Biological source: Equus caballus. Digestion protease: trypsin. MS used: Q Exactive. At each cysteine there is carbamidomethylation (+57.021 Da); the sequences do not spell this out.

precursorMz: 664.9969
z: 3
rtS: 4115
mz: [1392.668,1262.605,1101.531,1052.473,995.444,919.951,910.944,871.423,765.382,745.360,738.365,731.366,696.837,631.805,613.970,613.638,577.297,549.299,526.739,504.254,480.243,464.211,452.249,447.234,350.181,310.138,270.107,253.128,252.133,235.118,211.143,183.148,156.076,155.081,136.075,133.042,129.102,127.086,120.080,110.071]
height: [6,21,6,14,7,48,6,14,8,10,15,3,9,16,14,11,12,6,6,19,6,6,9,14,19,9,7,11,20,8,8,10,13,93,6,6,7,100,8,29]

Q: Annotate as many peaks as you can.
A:
156.076  y1 +H
253.128  y2 +P
350.181  y3 +P
447.234  y4 +P
504.254  y5 +G
738.365  y7 +PH
995.444  y9 +PC
1052.473  y10 +G
526.739  y10++
1262.605  y12 +PL
631.805  y12++
765.382  y15++ +GPL
871.423  y17++ +PD
919.951  y18++ +P
613.638  y18+++
155.081  b2 +GP
252.133  b3 +P
464.211  b5 +PD
731.366  b8 +GPL
745.360  b15++
235.118  y2-H2O
910.944  y18-H2O++
127.086  a2
183.148  PL-CO internal
211.143  PL internal
270.107  PDG internal
310.138  PPD internal
480.243  PDGPL internal
577.297  PPDGPL internal
110.071  H immonium
133.042  C(cam) immonium
613.970  y18+++ iso1

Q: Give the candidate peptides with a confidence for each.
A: GPPPDGPLPLGPCPHGPPPH
How sure: 99%
Next best: none close